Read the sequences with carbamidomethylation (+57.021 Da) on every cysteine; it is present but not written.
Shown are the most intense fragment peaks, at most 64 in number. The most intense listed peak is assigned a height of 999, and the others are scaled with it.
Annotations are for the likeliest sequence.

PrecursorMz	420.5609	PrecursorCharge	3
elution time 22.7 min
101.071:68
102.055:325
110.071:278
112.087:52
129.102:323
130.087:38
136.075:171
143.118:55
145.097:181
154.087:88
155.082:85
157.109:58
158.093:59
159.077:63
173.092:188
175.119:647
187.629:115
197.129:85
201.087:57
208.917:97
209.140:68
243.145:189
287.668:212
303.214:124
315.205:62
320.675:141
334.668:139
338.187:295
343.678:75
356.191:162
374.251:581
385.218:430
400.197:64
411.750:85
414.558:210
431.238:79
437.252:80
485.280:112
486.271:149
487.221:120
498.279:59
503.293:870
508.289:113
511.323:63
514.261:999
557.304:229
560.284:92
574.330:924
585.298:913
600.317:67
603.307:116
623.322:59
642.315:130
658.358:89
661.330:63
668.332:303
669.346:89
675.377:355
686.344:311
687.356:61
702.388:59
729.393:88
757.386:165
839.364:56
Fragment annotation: y1 (175.119), y2 (303.214), y3 (374.251), y3^2 (187.629), y4 (503.293), y5 (574.330), y5^2 (287.668), y6 (675.377), b3 (385.218), b4 (514.261), b5 (585.298), b6 (686.344), b6^2 (343.678), b7 (757.386), y1-H2O (157.109), y1-NH3 (158.093), y4-H2O (485.280), y4-NH3 (486.271), y4-H2O^2 (243.145), y5-NH3 (557.304), y7-NH3 (729.393), b6-H2O (668.332), b6-H2O^2 (334.668), parent-H2O^3 (414.558), internal AT-CO (145.097), internal AT-H2O (155.082), internal AT (173.092), internal EA (201.087), imm E (102.055), imm R-NH3 (112.087)
Candidate peptides: {"RLDEATAEAKR": 0.99}
Modifications: none | Chemical formula: C51H90N18O19 | Calculated mass: 1258.6630 Da | Mass error: -1.7 ppm | Backbone bonds with an ion: 8 of 10 | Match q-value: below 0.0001 | Protein: Cell division protein DivIVA (RAM_41685, A0A9R0P5S6) | Organism: Amycolatopsis mediterranei | Residues whose order the peaks leave open: R1-D3

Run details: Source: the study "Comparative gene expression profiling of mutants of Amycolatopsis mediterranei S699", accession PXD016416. The sample comes from Amycolatopsis mediterranei S699. Conditions of this sample: material: cells. Protein cleavage by trypsin. MS instrument: Q Exactive.